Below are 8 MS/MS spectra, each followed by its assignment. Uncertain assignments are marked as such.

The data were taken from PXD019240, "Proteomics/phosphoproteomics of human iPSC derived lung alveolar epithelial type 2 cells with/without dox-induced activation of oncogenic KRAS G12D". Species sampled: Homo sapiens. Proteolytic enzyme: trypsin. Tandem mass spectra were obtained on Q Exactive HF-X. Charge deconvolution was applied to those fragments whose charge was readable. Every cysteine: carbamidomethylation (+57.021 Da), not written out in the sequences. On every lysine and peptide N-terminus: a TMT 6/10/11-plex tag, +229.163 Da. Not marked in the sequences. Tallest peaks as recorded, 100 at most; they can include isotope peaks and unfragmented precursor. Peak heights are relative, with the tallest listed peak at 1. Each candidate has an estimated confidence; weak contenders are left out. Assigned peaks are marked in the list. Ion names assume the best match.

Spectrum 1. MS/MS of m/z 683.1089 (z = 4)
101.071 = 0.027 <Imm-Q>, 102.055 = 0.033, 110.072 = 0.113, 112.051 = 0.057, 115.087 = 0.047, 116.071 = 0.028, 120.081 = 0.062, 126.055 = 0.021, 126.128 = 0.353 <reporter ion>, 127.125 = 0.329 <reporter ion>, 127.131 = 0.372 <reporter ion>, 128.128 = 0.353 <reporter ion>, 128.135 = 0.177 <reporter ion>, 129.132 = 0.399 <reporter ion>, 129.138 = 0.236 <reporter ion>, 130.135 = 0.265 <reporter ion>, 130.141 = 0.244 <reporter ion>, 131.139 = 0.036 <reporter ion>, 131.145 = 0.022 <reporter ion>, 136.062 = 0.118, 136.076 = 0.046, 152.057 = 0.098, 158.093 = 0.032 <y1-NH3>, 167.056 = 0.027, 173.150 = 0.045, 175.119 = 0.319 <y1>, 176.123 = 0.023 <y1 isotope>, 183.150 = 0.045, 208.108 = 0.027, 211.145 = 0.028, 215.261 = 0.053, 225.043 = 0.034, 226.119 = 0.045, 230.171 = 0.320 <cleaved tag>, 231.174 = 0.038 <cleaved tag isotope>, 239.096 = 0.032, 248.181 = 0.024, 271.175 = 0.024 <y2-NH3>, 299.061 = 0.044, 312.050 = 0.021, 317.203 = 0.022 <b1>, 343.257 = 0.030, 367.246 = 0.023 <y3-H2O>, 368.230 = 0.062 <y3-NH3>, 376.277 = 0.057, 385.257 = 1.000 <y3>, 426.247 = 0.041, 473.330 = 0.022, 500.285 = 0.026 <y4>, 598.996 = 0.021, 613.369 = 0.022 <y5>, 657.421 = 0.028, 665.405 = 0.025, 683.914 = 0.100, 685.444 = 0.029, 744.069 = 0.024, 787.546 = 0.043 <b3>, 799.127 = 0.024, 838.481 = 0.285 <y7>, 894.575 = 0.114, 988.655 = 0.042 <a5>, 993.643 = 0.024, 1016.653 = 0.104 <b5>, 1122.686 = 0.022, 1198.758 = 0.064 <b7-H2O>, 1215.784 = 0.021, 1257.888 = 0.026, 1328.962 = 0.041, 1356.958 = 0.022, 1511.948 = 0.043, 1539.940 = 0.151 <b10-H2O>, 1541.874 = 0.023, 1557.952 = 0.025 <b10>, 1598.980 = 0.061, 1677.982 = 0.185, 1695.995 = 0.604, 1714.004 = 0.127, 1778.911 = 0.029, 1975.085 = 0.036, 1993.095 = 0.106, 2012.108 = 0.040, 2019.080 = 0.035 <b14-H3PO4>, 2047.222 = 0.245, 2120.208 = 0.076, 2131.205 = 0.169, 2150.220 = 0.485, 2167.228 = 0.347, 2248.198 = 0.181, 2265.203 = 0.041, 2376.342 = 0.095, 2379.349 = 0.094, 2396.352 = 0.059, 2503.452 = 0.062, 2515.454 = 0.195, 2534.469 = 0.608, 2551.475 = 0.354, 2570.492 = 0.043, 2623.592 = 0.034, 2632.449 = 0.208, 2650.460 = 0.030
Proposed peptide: SLKTQLSQGRS[Phospho]S[Phospho]PQLDPLR
Probability: 75%
Other candidates: SLKTQLS[Phospho]QGRSS[Phospho]PQLDPLR (20%); SLKTQLS[Phospho]QGRS[Phospho]SPQLDPLR (5%)
The peaks do not settle the modification site.

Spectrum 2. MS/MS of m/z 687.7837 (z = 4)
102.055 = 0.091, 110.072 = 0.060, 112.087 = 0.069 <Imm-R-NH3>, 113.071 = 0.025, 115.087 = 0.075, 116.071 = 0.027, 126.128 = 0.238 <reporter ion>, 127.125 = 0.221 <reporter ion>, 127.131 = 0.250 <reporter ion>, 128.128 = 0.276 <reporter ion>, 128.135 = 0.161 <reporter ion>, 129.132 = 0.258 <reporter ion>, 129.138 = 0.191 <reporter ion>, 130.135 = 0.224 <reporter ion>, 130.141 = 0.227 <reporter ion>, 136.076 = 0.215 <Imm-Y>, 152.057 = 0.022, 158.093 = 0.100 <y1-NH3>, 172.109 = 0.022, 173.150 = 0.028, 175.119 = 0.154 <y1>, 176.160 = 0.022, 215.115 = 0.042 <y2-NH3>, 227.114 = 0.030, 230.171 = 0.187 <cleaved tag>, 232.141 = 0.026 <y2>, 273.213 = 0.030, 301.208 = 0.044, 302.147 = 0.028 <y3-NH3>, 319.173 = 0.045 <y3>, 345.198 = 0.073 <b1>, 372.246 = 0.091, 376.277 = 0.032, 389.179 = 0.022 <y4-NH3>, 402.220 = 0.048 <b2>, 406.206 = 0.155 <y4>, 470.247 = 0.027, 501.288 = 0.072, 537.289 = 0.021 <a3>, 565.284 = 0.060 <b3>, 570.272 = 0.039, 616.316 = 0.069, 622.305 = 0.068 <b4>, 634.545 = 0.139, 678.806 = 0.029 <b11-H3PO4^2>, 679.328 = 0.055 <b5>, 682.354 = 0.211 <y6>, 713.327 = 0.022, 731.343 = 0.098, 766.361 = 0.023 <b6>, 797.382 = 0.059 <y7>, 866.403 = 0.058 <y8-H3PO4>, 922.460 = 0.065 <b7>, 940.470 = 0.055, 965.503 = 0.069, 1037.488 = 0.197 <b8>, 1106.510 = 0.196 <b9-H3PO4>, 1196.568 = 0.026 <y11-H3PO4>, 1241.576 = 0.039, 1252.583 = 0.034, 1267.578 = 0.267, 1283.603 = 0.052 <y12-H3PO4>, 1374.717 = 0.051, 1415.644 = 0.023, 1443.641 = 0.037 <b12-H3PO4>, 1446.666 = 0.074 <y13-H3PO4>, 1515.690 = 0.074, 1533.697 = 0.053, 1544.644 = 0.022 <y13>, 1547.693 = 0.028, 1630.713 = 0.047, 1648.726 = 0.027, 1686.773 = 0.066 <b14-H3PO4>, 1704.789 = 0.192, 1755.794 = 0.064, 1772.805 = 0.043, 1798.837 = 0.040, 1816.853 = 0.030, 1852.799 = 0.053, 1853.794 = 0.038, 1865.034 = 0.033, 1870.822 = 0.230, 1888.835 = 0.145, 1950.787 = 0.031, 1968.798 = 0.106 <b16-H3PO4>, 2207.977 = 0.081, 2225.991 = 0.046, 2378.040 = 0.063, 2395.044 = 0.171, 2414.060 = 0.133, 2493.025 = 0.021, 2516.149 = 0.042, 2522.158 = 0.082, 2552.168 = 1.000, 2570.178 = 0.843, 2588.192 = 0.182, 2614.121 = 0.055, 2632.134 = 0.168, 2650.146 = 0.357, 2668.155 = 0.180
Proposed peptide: DGYGGSRDS[Phospho]YSSSRS[Phospho]DLYSSGR
Probability: 80%
Other candidates: DGYGGSRDS[Phospho]YSSS[Phospho]RSDLYSSGR (10%); DGYGGSRDS[Phospho]YSS[Phospho]SRSDLYSSGR (5%)
The peaks do not settle the modification site.

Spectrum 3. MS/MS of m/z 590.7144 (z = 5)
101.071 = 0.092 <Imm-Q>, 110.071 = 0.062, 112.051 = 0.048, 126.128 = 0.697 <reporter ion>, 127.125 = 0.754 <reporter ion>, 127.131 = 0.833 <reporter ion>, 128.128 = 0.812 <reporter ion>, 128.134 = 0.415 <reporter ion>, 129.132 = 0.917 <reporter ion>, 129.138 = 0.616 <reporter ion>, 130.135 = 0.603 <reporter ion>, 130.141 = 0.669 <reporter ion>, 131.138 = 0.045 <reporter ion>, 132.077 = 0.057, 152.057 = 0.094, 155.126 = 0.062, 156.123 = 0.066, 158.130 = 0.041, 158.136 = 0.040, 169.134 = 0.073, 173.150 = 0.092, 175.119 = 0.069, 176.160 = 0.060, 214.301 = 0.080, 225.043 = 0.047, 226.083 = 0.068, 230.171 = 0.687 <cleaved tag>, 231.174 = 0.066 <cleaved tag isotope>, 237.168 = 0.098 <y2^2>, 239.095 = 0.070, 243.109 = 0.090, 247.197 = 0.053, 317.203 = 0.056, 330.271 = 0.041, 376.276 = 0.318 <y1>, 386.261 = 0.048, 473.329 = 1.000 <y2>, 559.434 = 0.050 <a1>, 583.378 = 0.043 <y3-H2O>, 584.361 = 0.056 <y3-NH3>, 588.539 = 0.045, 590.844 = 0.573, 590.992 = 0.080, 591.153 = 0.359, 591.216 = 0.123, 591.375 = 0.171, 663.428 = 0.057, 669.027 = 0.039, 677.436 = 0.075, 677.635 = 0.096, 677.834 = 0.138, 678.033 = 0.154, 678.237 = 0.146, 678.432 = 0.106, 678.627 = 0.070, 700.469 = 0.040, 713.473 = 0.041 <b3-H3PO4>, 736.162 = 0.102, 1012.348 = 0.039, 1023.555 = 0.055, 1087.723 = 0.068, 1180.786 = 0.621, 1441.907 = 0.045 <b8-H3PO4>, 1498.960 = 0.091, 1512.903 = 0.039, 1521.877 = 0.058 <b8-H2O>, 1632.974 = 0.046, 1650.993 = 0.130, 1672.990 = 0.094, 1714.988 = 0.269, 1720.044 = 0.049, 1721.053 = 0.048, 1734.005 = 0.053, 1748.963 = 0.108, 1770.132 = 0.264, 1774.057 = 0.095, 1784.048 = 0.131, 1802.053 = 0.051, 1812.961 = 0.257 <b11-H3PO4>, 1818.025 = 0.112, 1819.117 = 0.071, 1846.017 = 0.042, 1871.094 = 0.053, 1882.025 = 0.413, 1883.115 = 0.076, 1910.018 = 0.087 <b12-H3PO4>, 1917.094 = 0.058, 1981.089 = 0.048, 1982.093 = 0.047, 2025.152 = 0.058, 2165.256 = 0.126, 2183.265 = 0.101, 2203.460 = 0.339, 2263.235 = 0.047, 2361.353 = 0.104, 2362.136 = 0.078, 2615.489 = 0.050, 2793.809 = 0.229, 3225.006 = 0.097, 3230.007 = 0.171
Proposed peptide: KGS[Phospho]LKNGSM[Oxidation]GS[Phospho]PVNQQPK
Probability: 80%
Other candidates: KGS[Phospho]LKNGS[Phospho]M[Oxidation]GSPVNQQPK (5%)
The peaks do not settle the modification site.

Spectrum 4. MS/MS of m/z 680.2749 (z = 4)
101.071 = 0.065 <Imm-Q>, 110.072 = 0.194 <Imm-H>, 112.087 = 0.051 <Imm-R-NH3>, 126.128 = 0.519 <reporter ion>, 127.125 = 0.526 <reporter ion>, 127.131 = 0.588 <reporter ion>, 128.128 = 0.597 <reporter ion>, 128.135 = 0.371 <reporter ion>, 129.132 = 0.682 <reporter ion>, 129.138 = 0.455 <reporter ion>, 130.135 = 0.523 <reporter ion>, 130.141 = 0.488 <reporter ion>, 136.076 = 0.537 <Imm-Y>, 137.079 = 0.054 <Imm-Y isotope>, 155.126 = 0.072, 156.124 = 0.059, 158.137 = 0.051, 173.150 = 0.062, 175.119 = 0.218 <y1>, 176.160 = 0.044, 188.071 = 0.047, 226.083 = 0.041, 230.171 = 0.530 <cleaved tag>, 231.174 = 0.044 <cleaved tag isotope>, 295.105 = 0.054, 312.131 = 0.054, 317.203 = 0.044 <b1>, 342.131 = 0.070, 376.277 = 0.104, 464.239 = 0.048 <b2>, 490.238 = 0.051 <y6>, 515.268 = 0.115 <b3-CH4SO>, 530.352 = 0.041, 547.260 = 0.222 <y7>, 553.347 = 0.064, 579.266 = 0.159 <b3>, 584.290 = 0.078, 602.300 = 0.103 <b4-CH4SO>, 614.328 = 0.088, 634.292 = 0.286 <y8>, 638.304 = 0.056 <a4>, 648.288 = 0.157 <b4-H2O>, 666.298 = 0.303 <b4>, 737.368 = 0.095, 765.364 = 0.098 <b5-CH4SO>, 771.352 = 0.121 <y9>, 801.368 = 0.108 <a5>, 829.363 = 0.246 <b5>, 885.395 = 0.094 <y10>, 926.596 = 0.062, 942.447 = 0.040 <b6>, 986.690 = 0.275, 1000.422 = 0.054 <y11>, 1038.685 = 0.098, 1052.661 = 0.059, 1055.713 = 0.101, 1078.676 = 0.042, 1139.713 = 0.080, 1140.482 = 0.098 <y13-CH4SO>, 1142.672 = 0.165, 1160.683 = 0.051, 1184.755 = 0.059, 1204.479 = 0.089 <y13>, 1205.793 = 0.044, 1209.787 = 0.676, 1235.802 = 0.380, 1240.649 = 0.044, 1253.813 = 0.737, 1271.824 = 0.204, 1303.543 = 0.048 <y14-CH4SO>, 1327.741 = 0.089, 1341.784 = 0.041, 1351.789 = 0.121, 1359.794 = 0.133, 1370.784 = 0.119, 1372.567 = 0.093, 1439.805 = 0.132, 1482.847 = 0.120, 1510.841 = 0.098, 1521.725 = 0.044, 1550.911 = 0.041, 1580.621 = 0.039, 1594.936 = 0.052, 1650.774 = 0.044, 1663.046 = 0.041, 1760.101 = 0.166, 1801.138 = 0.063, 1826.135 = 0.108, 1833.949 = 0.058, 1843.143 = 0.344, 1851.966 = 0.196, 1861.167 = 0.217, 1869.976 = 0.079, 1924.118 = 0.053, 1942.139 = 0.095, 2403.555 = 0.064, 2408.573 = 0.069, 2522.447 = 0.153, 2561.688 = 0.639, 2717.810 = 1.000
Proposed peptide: SM[Oxidation]DSYLNQS[Phospho]YGM[Oxidation]DNHSGGGGGSR
Probability: 85%
Other candidates: SM[Oxidation]DSYLNQSY[Phospho]GM[Oxidation]DNHSGGGGGSR (15%)
The peaks do not settle the modification site.
Modifications: oxidation on M2, phosphorylation on S9 and oxidation on M12
Share of listed intensity explained: 51%

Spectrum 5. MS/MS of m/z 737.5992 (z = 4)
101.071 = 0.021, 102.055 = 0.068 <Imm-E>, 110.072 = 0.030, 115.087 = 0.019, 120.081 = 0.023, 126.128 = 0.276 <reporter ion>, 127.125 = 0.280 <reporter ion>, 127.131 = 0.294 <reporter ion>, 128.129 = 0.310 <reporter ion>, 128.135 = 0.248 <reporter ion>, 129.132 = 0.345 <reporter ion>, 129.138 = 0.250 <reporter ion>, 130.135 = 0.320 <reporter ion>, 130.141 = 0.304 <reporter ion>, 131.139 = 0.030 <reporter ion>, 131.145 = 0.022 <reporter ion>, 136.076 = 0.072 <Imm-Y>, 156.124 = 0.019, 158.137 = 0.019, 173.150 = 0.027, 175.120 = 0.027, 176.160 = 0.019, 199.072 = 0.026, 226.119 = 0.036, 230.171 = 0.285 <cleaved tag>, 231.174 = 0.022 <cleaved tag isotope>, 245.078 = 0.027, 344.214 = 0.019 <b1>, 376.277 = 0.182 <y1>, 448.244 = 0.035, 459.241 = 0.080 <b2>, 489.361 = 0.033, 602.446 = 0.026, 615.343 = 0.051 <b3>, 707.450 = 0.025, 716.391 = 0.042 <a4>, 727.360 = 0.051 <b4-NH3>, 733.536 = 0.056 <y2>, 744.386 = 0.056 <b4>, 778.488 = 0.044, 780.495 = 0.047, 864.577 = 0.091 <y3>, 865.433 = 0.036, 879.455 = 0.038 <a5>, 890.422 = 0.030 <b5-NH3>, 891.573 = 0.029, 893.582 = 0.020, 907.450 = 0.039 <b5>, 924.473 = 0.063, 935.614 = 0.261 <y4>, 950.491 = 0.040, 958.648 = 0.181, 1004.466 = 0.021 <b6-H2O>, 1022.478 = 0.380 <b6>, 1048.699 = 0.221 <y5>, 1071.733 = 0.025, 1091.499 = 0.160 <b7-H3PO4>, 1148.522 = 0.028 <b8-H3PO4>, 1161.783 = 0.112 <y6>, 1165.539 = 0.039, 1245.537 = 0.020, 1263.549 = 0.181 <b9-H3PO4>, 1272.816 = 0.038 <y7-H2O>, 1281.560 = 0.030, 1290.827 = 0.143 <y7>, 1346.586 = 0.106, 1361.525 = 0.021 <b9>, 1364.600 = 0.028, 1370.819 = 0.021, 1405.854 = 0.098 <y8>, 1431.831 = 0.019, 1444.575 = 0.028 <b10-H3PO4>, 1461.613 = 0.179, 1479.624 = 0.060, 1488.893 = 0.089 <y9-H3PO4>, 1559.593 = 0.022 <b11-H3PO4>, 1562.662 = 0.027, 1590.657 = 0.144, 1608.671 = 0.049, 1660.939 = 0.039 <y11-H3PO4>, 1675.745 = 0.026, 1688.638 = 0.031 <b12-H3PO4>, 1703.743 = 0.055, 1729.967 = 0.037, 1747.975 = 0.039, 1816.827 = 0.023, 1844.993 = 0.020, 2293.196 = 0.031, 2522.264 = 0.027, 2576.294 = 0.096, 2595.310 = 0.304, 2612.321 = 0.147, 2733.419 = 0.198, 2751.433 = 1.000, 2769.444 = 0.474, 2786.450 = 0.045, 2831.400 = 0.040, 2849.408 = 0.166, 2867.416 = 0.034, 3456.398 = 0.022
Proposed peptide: NDREYDS[Phospho]GDT[Phospho]DEIIAMKK
Probability: 99%
Modifications: phosphorylation on S7 and phosphorylation on T10
Share of listed intensity explained: 57%

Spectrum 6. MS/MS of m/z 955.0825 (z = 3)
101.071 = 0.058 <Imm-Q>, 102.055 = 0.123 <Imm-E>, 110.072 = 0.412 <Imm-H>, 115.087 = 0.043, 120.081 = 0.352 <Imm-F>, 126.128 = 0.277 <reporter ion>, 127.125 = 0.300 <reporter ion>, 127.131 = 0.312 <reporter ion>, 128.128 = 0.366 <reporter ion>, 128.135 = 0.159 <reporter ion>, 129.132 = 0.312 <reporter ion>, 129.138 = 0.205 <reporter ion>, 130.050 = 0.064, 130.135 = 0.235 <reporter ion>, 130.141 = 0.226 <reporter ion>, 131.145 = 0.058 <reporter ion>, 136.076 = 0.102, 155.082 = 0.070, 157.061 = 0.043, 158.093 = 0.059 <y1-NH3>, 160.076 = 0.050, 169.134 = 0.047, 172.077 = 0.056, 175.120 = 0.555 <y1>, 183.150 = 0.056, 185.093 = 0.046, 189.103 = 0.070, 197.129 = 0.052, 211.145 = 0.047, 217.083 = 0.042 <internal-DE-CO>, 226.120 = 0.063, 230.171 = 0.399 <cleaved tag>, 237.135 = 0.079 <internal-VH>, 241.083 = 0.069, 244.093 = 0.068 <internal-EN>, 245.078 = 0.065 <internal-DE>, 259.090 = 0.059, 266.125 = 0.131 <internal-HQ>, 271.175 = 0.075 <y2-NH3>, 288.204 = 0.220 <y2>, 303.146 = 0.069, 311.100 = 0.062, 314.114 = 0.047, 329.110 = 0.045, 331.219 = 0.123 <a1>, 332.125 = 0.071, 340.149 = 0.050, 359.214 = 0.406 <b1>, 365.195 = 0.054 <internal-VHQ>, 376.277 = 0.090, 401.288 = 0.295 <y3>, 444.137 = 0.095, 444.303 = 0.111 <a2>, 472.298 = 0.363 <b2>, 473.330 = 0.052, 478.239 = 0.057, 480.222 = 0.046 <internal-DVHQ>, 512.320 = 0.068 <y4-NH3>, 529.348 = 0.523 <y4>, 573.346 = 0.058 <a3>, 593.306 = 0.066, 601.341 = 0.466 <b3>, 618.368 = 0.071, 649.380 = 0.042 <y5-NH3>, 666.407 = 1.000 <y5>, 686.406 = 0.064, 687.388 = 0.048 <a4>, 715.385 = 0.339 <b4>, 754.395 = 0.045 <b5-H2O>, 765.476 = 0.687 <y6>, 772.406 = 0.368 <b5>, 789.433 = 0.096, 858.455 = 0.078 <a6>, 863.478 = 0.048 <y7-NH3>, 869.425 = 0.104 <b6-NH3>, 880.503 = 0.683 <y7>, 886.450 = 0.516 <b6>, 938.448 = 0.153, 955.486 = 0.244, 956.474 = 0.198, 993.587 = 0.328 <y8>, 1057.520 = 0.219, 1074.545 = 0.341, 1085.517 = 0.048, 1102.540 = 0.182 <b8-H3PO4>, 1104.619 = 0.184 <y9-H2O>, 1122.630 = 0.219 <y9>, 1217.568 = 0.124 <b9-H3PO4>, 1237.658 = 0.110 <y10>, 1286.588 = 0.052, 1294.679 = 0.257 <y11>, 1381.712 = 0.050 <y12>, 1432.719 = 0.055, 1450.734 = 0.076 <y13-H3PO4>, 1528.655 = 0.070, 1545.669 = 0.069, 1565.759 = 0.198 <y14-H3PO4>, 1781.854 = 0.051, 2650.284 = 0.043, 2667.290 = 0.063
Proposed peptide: EIENGNS[Phospho]FDS[Phospho]SGDELDVHQLLR
Probability: 95%
Modifications: phosphorylation on S7 and phosphorylation on S10
Share of listed intensity explained: 79%

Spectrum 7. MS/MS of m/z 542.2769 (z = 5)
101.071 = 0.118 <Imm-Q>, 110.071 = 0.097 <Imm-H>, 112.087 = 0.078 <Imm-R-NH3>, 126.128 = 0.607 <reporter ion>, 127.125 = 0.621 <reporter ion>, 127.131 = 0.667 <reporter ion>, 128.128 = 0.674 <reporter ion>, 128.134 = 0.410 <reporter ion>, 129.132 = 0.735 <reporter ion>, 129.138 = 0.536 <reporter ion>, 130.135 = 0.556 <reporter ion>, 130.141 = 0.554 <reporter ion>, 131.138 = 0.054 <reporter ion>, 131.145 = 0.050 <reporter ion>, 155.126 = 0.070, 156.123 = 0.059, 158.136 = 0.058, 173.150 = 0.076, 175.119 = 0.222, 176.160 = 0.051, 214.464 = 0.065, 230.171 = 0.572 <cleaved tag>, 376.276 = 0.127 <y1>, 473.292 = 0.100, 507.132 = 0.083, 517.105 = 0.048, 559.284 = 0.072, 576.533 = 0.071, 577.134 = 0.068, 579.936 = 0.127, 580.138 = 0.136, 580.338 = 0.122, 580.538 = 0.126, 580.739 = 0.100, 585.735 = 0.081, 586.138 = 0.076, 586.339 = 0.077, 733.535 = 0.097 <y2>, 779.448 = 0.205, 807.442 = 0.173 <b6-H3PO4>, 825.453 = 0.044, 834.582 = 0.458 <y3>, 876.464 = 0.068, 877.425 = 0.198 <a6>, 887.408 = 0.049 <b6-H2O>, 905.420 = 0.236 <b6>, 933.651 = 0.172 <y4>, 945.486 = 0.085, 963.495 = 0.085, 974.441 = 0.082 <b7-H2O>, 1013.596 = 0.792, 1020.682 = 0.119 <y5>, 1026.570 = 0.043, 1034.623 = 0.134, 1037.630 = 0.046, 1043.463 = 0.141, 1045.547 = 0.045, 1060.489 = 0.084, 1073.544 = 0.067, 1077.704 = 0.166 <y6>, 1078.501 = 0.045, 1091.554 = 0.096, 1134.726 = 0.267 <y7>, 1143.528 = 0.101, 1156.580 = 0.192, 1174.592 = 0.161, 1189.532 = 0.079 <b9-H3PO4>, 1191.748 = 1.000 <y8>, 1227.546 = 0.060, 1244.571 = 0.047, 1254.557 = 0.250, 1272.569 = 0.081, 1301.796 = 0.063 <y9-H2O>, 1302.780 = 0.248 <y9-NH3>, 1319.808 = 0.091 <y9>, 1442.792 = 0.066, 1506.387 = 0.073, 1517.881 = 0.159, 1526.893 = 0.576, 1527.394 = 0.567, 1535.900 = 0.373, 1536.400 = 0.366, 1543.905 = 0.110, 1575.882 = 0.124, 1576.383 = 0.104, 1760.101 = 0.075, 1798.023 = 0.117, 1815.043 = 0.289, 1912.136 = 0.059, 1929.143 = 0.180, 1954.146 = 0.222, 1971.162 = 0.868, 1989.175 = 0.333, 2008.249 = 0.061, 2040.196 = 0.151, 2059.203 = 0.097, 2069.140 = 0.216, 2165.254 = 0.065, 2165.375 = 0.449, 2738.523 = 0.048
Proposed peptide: GRAS[Phospho]SHSS[Phospho]QTQGGGSVTKK
Probability: 35%
Other candidates: GRASS[Phospho]HSS[Phospho]QTQGGGSVTKK (25%); GRAS[Phospho]SHS[Phospho]SQTQGGGSVTKK (15%); GRASS[Phospho]HS[Phospho]SQTQGGGSVTKK (10%)
The peaks do not settle the modification site.

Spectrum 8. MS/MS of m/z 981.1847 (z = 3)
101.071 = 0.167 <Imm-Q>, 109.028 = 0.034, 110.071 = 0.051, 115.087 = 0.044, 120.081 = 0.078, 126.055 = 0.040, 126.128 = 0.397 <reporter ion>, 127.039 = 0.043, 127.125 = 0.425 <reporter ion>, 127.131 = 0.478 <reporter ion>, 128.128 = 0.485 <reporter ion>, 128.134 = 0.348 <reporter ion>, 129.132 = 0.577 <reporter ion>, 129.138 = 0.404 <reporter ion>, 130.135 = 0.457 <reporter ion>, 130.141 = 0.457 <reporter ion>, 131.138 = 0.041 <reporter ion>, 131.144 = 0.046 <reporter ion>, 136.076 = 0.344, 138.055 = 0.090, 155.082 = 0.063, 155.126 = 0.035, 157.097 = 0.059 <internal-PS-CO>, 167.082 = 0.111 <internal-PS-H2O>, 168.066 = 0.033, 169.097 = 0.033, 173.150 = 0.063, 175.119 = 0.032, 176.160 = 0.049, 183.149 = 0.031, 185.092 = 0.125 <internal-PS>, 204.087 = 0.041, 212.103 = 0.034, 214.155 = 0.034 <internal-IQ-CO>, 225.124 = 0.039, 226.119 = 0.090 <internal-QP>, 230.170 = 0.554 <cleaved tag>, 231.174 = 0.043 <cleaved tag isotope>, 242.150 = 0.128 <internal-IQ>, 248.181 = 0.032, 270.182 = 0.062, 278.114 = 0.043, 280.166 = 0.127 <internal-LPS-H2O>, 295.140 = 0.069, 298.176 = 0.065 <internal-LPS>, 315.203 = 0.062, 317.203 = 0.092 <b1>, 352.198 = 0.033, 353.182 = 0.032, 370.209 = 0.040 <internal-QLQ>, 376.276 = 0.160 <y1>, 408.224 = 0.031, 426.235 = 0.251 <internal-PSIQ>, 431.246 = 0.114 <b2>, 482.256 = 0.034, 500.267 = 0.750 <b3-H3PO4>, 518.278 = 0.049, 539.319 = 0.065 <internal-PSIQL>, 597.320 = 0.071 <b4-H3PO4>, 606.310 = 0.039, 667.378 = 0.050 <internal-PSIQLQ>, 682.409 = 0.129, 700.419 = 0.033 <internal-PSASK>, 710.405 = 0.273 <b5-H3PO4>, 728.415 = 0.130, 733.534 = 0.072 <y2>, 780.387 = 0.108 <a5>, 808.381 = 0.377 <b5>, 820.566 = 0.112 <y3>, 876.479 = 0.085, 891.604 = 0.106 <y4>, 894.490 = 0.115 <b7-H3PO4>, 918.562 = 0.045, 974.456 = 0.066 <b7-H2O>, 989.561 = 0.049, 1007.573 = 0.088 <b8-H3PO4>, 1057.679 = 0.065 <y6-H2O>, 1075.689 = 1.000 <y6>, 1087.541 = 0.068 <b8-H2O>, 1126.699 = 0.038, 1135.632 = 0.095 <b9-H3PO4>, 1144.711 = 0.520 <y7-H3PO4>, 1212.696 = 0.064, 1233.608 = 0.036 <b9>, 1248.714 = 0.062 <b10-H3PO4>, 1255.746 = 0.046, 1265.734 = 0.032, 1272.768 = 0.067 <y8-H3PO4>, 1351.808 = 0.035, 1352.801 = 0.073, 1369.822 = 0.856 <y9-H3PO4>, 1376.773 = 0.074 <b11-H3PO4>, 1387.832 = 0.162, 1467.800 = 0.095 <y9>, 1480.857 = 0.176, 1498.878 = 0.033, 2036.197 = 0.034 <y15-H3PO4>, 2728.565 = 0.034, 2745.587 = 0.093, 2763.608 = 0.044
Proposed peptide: SNS[Phospho]PLPSIQLQPQS[Phospho]PSASKK
Probability: 99%
Modifications: phosphorylation on S3 and phosphorylation on S14
Share of listed intensity explained: 80%